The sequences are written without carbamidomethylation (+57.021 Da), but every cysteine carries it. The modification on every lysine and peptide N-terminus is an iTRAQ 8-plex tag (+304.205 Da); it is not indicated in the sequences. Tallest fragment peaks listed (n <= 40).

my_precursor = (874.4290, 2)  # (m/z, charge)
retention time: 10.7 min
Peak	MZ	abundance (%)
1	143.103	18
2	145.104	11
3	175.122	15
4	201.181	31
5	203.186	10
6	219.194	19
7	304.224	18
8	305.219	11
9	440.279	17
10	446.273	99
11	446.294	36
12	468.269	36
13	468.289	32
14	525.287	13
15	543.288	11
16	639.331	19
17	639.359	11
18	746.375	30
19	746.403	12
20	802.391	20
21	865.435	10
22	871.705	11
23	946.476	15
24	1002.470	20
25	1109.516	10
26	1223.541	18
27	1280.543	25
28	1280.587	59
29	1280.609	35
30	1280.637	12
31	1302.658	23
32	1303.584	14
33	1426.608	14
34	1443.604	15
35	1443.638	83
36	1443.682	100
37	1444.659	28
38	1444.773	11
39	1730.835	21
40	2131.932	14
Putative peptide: YGNYAEGQDTGIR (prob. 99%)
Mods: only the fixed ones | Theoretical neutral mass: 1746.8480 Da | Precursor error: -2.6 ppm | Bonds covered: 7 of 12 | Observed mass: 1746.843 Da | Order not shown by the fragments: A5-E6, G7-D9, T10-I12
Marked peaks:
m/z 175.122: y1
m/z 440.279: a1
m/z 446.273: y4
m/z 468.269: b1
m/z 525.287: b2
m/z 543.288: y5-18
m/z 639.331: b3
m/z 746.375: y7
m/z 802.391: b4
m/z 865.435: prec-18^2
m/z 946.476: y9
m/z 1002.470: b6
m/z 1109.516: y10
m/z 1223.541: y11
m/z 1280.587: y12
m/z 1443.638: b11-17

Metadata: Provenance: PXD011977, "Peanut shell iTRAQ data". The sample was taken from Arachis hypogaea. The peptides come from proteins digested with trypsin. The experiment used TripleTOF 5600 as its mass spectrometer.